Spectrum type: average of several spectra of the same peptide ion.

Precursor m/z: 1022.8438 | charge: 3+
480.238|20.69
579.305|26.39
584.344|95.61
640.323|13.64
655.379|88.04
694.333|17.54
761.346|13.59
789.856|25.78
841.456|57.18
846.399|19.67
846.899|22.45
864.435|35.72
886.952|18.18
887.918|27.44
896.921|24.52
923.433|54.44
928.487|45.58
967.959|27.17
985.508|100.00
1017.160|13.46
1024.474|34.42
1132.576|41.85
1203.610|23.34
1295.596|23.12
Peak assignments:
584.344	y6
655.379	y7 +A
841.456	y8 +W
928.487	y9 +S
985.508	y10 +G
1132.576	y11 +F
1203.610	y12 +A
480.238	b5
579.305	b6 +V
694.333	b7 +D
864.435	b9 +GI
1295.596	b13
1017.160	precursor-NH3 3+
Best candidate: VGEPPVDGITDTNPEGLTAAFGSWAPAVAAR (0.90)
Elemental formula: C136H208N36O45 | Monoisotopic mass: 3065.5094 Da | Share of listed intensity explained: 68% | Stretches of unproven order: V1-P5, G8-I9, T10-N13, P14-A19, P26-R31

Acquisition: Taxonomy: Zea mays. Fragmentation | CID.